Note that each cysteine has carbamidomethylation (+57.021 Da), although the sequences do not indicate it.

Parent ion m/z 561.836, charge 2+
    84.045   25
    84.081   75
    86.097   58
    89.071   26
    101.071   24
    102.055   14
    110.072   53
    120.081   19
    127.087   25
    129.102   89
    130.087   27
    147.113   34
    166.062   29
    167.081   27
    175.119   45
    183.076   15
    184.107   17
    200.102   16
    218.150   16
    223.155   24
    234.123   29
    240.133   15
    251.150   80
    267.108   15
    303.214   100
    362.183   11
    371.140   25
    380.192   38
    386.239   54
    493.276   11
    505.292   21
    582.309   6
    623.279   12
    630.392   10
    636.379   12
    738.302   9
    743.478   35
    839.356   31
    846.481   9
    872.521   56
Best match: LHELIVDKR
Conf.: very strong, 99%
Modified residues: none; Molecular formula: C50H87N15O14; Bonds covered: 6 of 8; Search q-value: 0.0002; Protein: Uncharacterized protein (DPMN_123942, A0A9D4JS11); Measured neutral mass: 1121.657 Da
Marked peaks:
ion	m/z
imm. E-H2O	84.045
imm. K-NH3	84.081
imm. L/I	86.097
imm. E	102.055
imm. H	110.072
y1+	175.119
a2+	223.155
b2+	251.150
internal HE	267.108
y2+	303.214
b3-H2O+	362.183
b3+	380.192
b4+	493.276
y8++	505.292
y5+	630.392
y6+	743.478
y7+	872.521

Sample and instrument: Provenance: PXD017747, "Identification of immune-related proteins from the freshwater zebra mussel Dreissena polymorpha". The sample material stems from Dreissena polymorpha. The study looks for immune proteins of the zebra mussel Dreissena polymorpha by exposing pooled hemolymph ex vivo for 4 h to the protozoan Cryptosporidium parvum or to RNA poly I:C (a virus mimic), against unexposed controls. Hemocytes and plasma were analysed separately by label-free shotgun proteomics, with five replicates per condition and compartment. For digestion, trypsin was used. MS/MS acquired on Q Exactive HF.